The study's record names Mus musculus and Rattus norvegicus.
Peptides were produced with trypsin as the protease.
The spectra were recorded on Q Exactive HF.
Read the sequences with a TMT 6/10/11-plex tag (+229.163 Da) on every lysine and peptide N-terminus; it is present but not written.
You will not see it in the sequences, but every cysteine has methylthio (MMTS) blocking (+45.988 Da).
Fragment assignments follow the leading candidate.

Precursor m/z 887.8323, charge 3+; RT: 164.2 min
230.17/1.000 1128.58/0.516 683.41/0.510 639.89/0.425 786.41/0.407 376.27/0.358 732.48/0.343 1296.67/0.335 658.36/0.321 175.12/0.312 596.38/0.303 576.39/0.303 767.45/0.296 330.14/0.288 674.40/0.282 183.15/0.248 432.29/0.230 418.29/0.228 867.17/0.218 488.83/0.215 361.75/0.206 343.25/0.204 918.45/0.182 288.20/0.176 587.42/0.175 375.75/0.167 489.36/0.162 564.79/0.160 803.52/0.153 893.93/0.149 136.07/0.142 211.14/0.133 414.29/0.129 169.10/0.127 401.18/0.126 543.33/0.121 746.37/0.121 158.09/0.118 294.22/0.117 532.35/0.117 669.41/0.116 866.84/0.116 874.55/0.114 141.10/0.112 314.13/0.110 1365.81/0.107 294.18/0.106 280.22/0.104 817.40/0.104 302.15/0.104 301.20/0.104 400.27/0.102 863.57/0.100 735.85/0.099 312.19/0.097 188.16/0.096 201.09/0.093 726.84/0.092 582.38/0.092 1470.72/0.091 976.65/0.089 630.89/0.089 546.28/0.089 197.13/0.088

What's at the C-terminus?
Arginine (R)

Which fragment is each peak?
mz,ion
175.12,y1
288.20,y2
546.28,y4
746.37,y6
817.40,y7
918.45,y8
1128.58,y10
564.79,y10++
1296.67,y12
1470.72,y14
587.42,b1
294.22,b1++
375.75,b2++
863.57,b3
432.29,b3++
976.65,b4
488.83,b4++
532.35,b5++
596.38,b6++
639.89,b7++
1365.81,b8
683.41,b8++
767.45,b10++
158.09,y1-NH3
732.48,b2-H2O
630.89,b7-H2O++
674.40,b8-H2O++
141.10,int(PA-CO)
169.10,int(PA)
183.15,int(PL-CO)
201.09,int(AE)
211.14,int(PL)
294.18,int(PLT-H2O)
312.19,int(PLT)
136.07,Y immonium
230.17,intact tag

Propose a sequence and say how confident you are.
  KYLLSQSSPAPLTAAEEELR: secure, 99%

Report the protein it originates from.
Twinfilin-1 (Twf1, Q91YR1, Mus musculus), residues 136 to 155; the same sequence is also encoded elsewhere (other genes: 1).

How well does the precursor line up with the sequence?
Error -1.5 ppm vs. calculated m/z 887.8336.

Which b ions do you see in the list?
b1, b2, b3, b4, b5, b6, b7, b8 and b10.

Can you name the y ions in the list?
y1, y2, y4, y6, y7, y8, y10, y12 and y14.